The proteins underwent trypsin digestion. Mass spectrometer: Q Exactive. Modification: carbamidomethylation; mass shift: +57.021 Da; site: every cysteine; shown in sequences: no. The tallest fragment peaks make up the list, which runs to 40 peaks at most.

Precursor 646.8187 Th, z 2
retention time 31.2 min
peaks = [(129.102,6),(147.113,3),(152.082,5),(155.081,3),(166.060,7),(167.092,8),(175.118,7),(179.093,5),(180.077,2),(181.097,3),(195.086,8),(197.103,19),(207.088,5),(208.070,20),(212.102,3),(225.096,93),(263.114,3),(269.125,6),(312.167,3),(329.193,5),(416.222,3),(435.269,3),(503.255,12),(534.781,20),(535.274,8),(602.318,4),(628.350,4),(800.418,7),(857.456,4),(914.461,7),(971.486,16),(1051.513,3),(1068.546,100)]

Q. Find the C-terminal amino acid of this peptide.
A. Arginine, symbol R.

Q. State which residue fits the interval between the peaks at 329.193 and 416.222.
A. The residue mass of serine (S) is 87.032, which matches the gap of 87.029.

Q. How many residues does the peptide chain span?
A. Number of residues: 14.

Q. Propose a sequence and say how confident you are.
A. SHPGGGPTVSSPGR (firm, 99%)

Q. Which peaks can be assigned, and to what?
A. internal PG (155.081), y1+ (175.118), a2+ (197.103), b2-H2O+ (207.088), internal PGG (212.102), b2+ (225.096), internal PGGG (269.125), y3-NH3+ (312.167), y3+ (329.193), y4+ (416.222), y5+ (503.255), y12++ (534.781), y6+ (602.318), y8+ (800.418), y9+ (857.456), y10+ (914.461), y11+ (971.486), y12-NH3+ (1051.513), y12+ (1068.546)

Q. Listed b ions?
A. b2.

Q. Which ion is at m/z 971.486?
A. The annotation at m/z 971.486 is y11+, which stands for the last 11 residues (GGGPTVSSPGR), charge 1+.

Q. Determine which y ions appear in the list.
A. y1, y3, y4, y5, y6, y8, y9, y10, y11 and y12.

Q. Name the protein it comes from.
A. Tensin 1 (Tns1, A0A8I6A656), residues 638 to 651.